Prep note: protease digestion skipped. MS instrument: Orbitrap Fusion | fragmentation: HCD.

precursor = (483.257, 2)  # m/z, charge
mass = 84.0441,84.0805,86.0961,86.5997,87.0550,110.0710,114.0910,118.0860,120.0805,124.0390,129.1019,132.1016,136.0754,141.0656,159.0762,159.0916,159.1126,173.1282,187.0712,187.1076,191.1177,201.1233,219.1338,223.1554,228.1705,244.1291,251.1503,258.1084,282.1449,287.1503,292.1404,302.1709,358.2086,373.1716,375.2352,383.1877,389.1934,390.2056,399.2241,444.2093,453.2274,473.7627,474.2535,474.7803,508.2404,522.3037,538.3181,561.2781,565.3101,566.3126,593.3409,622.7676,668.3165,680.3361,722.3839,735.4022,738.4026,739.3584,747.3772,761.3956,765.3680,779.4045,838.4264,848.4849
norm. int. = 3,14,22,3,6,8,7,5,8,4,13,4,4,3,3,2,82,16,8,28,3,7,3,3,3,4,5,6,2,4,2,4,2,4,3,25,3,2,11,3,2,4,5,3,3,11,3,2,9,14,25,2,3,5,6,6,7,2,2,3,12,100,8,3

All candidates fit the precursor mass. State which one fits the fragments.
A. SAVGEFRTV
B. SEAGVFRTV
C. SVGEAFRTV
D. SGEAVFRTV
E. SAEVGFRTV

Select C (SVGEAFRTV). The counts of b and y ions that match are 7 for A, 6 for B, 13 for C, 6 for D and 7 for E.

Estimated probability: 0.99
Assignments: imm(E-18) (84.0441); y1 (118.0860); imm(F) (120.0805); int(GE-28) (159.0762); a2 (159.1126); int(GE) (187.0712); b2 (187.1076); y2-18 (201.1233); y2 (219.1338); b3 (244.1291); int(GEA) (258.1084); y3-17 (358.2086); b4 (373.1716); y3 (375.2352); y7^2 (390.2056); b5 (444.2093); prec-18^2 (474.2535); y4 (522.3037); y5 (593.3409); y6 (722.3839); b7 (747.3772); y7-18 (761.3956); y7 (779.4045)